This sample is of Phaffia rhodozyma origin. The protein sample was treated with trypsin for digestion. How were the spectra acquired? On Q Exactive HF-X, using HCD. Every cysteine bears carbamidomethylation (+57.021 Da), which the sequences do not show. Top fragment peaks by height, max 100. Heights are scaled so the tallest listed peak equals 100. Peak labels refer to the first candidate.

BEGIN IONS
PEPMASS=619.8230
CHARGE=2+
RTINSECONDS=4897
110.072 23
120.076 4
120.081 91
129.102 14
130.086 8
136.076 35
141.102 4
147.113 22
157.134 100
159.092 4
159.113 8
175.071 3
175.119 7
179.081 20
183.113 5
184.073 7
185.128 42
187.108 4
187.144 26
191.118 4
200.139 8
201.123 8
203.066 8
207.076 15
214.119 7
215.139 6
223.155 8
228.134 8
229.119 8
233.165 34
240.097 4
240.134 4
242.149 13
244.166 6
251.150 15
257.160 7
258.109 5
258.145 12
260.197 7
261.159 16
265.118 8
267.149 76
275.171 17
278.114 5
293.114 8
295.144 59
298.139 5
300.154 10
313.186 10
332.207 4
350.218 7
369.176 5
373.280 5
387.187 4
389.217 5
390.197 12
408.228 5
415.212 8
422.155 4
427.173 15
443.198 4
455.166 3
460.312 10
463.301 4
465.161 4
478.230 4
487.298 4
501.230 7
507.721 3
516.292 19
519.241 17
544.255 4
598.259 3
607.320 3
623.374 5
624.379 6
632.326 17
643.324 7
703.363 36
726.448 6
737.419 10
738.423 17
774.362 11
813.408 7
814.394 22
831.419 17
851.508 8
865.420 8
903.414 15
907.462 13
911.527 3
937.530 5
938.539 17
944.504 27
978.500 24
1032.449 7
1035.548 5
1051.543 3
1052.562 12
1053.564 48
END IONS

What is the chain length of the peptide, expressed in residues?
Residues: 10.

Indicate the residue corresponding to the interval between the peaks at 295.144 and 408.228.
The residue mass of leucine or isoleucine (L/I) is 113.084, which matches the gap of 113.084.

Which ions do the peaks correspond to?
120.081,F immonium
129.102,y1-H2O
130.086,y1-NH3
147.113,y1
257.160,y2-H2O
258.145,y2-NH3
267.149,a2
275.171,y2
295.144,b2
313.186,int. IQA
389.217,int. FIQ
390.197,y3
408.228,b3
501.230,y4-H2O
519.241,y4
607.320,b5
632.326,y5
703.363,y6
813.408,y7-H2O
814.394,y7-NH3
831.419,y7
944.504,y8

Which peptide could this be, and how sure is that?
1. FFIQAIEDQK (confidence 99%)
Looks chimeric with: ALDSLNYSLIK (2+, m/z 618.85): b2 185.128, y2 260.197, b3 300.154, y3 373.280, b4 387.187, y4 460.312, y5 623.374, y6 737.419, y8 937.530, y9 1052.562